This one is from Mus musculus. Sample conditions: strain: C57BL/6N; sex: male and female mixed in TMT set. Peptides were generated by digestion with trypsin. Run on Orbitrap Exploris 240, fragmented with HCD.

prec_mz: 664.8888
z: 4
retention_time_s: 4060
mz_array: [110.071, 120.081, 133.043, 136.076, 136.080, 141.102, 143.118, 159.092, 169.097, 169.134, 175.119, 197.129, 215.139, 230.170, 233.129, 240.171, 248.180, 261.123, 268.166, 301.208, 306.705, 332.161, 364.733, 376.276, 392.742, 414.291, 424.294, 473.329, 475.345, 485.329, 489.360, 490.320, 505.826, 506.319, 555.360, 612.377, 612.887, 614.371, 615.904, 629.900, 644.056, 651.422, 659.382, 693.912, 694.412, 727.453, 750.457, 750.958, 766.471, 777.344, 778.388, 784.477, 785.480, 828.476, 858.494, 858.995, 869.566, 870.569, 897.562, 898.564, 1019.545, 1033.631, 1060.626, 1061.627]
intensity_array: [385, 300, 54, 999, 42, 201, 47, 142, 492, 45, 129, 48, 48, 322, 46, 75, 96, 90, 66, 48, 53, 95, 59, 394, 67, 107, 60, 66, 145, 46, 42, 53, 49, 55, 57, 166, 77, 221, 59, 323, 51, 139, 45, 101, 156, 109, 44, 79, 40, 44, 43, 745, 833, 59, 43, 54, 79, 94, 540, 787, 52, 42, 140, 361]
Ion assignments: 110.071: immonium H, 120.081: immonium F, 136.076: immonium Y, 230.170: cleaved tag, 306.705: y3^2, 376.276: y1, 424.294: b3^2, 475.345: y2, 505.826: b4^2, 555.360: b5^2, 612.377: b6^2, 693.912: b7^2, 694.412: b7^2+i, 750.457: b8^2, 750.958: b8^2+i, 828.476: y5, 858.494: b10^2, 858.995: b10^2+i
ID: (tmt)-K(tmt)IFYVNYLSELSEHVK(tmt) (99%)
Chemical formula: C117[13C]12H201N24[15N]3O32; Theoretical neutral mass: 2655.5245 Da; Precursor error: +0.6 ppm; Intensity explained: 33%; Bond coverage: 11 of 15; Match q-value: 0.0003; Protein: Rho GTPase-activating protein 1 (Arhgap1, Q5FWK3); Neutral mass: 2655.526 Da